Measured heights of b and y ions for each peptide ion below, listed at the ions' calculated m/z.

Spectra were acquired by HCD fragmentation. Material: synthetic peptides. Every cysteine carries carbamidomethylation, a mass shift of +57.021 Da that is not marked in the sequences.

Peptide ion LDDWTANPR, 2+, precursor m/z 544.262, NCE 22
229.118 <43.99> = b2
272.172 <42.99> = y2
344.145 <39.99> = b3
372.693 <4.00> = y6²⁺
386.215 <23.00> = y3
430.206 <9.00> = y7²⁺
457.252 <52.98> = y4
530.225 <20.00> = b4
558.299 <100.00> = y5
631.272 <12.00> = b5
702.309 <7.00> = b6
744.379 <36.01> = y6
816.352 <14.00> = b7
859.406 <64.01> = y7
974.433 <25.00> = y8

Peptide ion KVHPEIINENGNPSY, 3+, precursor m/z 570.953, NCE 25
182.081 <48.00> = y1
228.171 <2.00> = b2
269.113 <10.00> = y2
296.166 <2.00> = b5²⁺
352.708 <5.00> = b6²⁺
365.230 <16.00> = b3
366.166 <43.99> = y3
409.250 <8.00> = b7²⁺
466.272 <6.00> = b8²⁺
530.793 <7.00> = b9²⁺
587.814 <8.00> = b10²⁺
591.325 <4.00> = b5
616.325 <16.00> = b11²⁺
673.347 <100.00> = b12²⁺
704.409 <11.00> = b6
721.873 <7.00> = b13²⁺
765.389 <33.01> = b14²⁺
817.493 <7.00> = b7
894.359 <2.00> = y8
931.536 <2.00> = b8
1060.579 <2.00> = b9
1345.686 <1.00> = b12

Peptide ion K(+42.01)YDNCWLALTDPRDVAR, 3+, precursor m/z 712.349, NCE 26
175.119 <1.00> = y1
334.176 <10.00> = b2
345.224 <3.00> = y3
357.206 <52.98> = y6²⁺
449.203 <7.00> = b3
465.244 <3.00> = y8²⁺
521.786 <7.00> = y9²⁺
557.304 <18.01> = y10²⁺
563.246 <3.00> = b4
613.846 <12.00> = y11²⁺
706.886 <20.00> = y12²⁺
713.405 <15.00> = y6
723.277 <4.00> = b5
786.901 <14.00> = y13²⁺
843.923 <27.00> = y14²⁺
901.436 <100.00> = y15²⁺
909.356 <1.00> = b6
982.968 <32.01> = y16²⁺
1422.636 <3.00> = b11

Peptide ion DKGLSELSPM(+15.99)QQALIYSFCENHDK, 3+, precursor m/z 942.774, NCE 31
147.113 <6.00> = y1
244.129 <14.00> = b2
257.124 <7.00> = y4²⁺
262.140 <6.00> = y2
301.151 <4.00> = b3
399.199 <20.00> = y3
414.235 <10.00> = b4
475.195 <6.00> = y7²⁺
513.242 <20.00> = y4
518.711 <11.00> = y8²⁺
600.243 <5.00> = y9²⁺
601.790 <5.00> = b11²⁺
630.309 <16.00> = b6
642.284 <16.00> = y5
656.785 <9.00> = y10²⁺
665.819 <17.00> = b12²⁺
701.338 <35.01> = b13²⁺
743.393 <37.01> = b7
757.880 <5.00> = b14²⁺
802.315 <31.01> = y6
830.425 <46.00> = b8
927.478 <5.00> = b9
949.383 <24.00> = y7
998.948 <11.00> = y16²⁺
1036.415 <70.02> = y8
1042.464 <5.00> = y17²⁺
1074.514 <15.00> = b10
1199.479 <100.00> = y9
1202.572 <11.00> = b11
1312.563 <56.98> = y10
1401.668 <11.00> = b13
1425.647 <30.00> = y11
1496.684 <25.00> = y12
1514.752 <6.00> = b14